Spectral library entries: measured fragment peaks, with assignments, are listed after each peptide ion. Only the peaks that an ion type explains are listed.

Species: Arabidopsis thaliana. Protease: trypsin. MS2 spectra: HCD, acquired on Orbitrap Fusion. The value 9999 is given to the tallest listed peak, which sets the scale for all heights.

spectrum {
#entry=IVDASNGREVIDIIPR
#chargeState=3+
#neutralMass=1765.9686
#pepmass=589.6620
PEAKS
185.164 2912 = a2
213.159 799 = b2
272.170 442 = y2
498.339 1477 = y4
613.359 580 = y5
641.368 471 = y11^2+
684.880 1028 = y12^2+
720.401 3183 = y13^2+
777.913 9999 = y14^2+
827.447 2252 = y15^2+
942.455 331 = b9
}
Confidence: high

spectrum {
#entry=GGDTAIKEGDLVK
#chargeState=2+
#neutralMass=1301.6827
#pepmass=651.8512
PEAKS
115.050 541 = b2
129.102 4339 = y1-H2O
130.086 3774 = y1-NH3
147.112 7342 = y1
157.133 1150 = int. AI-CO
173.092 976 = int. TA
185.128 1724 = int. AI
185.165 3908 = int. LV-CO
189.087 544 = int. DT-CO
213.160 1539 = int. LV
217.081 671 = int. DT
230.077 2265 = b3
242.186 533 = int. IK
246.181 3269 = y2
303.131 653 = a4
313.114 1564 = b4-H2O
331.125 2530 = b4
359.265 2764 = y3
374.167 765 = a5
384.152 3454 = b5-H2O
394.729 593 = y7^2+
402.163 6881 = b5
415.185 704 = int. EGDL
430.194 1127 = int. KEGD
451.272 943 = y8^2+
486.791 1596 = y9^2+
497.236 1203 = b6-H2O
531.314 2553 = y5
537.314 5322 = y10^2+
594.827 1628 = y11^2+
614.338 676 = y12-H2O^2+
623.337 745 = y12^2+
642.346 2094 = y6-H2O
642.841 2591 = prec-H2O^2+
660.357 5548 = y6
754.369 552 = b8-H2O
770.443 556 = y7-H2O
772.384 1297 = b8
788.451 9999 = y7
901.536 6539 = y8
926.422 580 = b10-H2O
944.430 5365 = b10
972.572 4136 = y9
1039.501 987 = b11-H2O
1057.517 3584 = b11
1156.582 1821 = b12
}
Confidence: fairly high

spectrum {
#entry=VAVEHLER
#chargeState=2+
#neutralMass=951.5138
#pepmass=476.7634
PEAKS
84.044 166 = Imm-E-H2O
86.096 285 = Imm-L/I
102.055 302 = Imm-E
110.071 1357 = Imm-H
112.087 271 = Imm-R-NH3
143.118 7651 = a2
171.113 8671 = b2
175.119 2888 = y1
201.123 959 = int. VE-CO
223.155 274 = int. HL-CO
229.118 876 = int. VE
243.134 227 = int. LE
249.098 601 = int. EH-H2O
251.150 554 = int. HL
267.109 986 = int. EH
270.181 972 = b3
277.656 5185 = y4^2+
300.156 251 = int. AVE
304.161 1686 = y2
333.172 2993 = y5-H2O^2+
342.177 2147 = y5^2+
362.182 247 = int. EHL-H2O
366.177 896 = int. VEH
380.192 582 = int. EHL
391.711 5175 = y6^2+
400.218 191 = y3-NH3
417.245 3664 = y3
418.226 596 = y7-H2O^2+
427.229 7533 = y7^2+
437.211 281 = int. AVEH
479.259 316 = int. VEHL
508.287 329 = a5
509.233 189 = int. EHLE
536.282 455 = b5
537.279 629 = y4-NH3
554.304 9604 = y4
665.334 1340 = y5-H2O
666.318 416 = y5-NH3
683.345 9999 = y5
782.413 7997 = y6
835.436 278 = y7-H2O
836.428 329 = y7-NH3
853.450 4030 = y7
}
Confidence: high